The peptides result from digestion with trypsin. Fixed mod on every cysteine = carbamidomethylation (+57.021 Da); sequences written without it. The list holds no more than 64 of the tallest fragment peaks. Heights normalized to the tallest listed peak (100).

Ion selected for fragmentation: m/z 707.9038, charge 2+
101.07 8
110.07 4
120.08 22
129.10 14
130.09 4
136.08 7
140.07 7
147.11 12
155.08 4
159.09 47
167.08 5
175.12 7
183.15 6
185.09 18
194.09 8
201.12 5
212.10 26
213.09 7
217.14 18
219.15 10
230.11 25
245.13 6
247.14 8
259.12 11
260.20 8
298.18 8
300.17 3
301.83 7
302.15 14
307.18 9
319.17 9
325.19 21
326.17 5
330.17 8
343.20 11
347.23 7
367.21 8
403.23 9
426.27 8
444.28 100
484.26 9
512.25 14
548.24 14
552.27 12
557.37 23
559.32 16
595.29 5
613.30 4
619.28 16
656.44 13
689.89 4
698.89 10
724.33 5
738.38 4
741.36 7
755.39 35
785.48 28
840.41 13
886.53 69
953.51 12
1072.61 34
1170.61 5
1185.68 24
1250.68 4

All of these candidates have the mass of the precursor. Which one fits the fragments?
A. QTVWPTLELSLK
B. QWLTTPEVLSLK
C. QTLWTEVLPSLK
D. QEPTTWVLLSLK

Which one? C, QTLWTEVLPSLK. Counting the matched b and y ions gives 5 for A, 5 for B, 12 for C and 3 for D.

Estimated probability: 99%
Ion assignments: 147.11 = y1 | 260.20 = y2 | 347.23 = y3 | 444.28 = y4 | 557.37 = y5 | 656.44 = y6 | 785.48 = y7 | 886.53 = y8 | 1072.61 = y9 | 1185.68 = y10 | 230.11 = b2 | 343.20 = b3 | 129.10 = y1-18 | 130.09 = y1-17 | 426.27 = y4-18 | 212.10 = b2-18 | 213.09 = b2-17 | 325.19 = b3-18 | 326.17 = b3-17 | 512.25 = b4-17 | 613.30 = b5-17 | 741.36 = b6-18 | 953.51 = b8-18 | 1250.68 = b11-18 | 101.07 = a1 | 698.89 = p-18^2 | 167.08 = internal PS-18 | 185.09 = internal PS | 201.12 = internal SL | 298.18 = internal LPS | 300.17 = internal LW | 330.17 = internal TEV | 159.09 = imm. W